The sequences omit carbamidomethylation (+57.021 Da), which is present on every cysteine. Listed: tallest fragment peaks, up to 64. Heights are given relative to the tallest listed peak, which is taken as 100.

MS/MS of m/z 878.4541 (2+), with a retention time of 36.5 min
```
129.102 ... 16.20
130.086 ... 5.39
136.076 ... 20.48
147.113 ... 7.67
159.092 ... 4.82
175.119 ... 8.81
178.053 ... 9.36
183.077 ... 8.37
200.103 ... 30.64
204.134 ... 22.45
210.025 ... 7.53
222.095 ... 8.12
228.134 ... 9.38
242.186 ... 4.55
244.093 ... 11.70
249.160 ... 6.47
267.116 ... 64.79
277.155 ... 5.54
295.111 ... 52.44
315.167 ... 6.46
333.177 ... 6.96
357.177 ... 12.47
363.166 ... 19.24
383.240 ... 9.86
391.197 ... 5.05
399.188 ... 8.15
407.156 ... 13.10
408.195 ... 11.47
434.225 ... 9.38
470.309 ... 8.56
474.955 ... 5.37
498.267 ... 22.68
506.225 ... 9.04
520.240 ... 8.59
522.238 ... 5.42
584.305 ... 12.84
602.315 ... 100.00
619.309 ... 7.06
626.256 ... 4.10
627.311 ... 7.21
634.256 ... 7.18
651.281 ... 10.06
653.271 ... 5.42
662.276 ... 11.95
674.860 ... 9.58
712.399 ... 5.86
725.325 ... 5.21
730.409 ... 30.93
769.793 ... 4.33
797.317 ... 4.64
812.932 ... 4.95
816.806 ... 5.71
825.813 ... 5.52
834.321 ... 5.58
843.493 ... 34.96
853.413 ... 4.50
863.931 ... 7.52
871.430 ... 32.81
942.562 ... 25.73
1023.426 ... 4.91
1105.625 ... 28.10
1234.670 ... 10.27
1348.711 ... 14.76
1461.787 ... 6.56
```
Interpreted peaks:
y1: 147.113
y2: 204.134
y3: 333.177
y4: 434.225
y6: 602.315
y7: 730.409
y8: 843.493
y9: 942.562
y10: 1105.625
y11: 1234.670
y12: 1348.711
y12 2+: 674.860
y13: 1461.787
y14 2+: 812.932
b2: 295.111
b3: 408.195
b4: 522.238
b5: 651.281
y1-H2O: 129.102
y1-NH3: 130.086
y3-H2O: 315.167
y6-H2O: 584.305
y7-H2O: 712.399
b5-NH3: 634.256
b6-NH3: 797.317
a2: 267.116
int(LN): 228.134
int(LK): 242.186
int(NE): 244.093
int(YL-CO): 249.160
int(YL): 277.155
int(LNE): 357.177
int(YLN): 391.197
int(PATE): 399.188
int(NEY): 407.156
int(NEYV): 506.225
int(YLNE): 520.240
Y immonium: 136.076
Leading candidate: MYLNEYVLKPATEGK, 99%
Precursor mass error: +1.3 ppm
Backbone bonds with an ion: 13 of 14
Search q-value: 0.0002
Protein's organism: Homo sapiens
Measured neutral mass: 1754.894 Da
Residues whose order the peaks leave open: P10-A11

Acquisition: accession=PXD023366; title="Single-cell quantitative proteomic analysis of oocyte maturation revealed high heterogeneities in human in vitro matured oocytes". The material is from Homo sapiens. Single oocytes lysed in RapiGest, reduced with DTT, alkylated with iodoacetamide, digested with trypsin, desalted on StageTips; label-free LC-MS/MS on a Q Exactive HF. Experimental condition: material: oocyte (single cell); time: metaphase II; treatment: in vivo maturation. Proteins were proteolysed with trypsin. Spectra were recorded on Q Exactive HF using HCD fragmentation.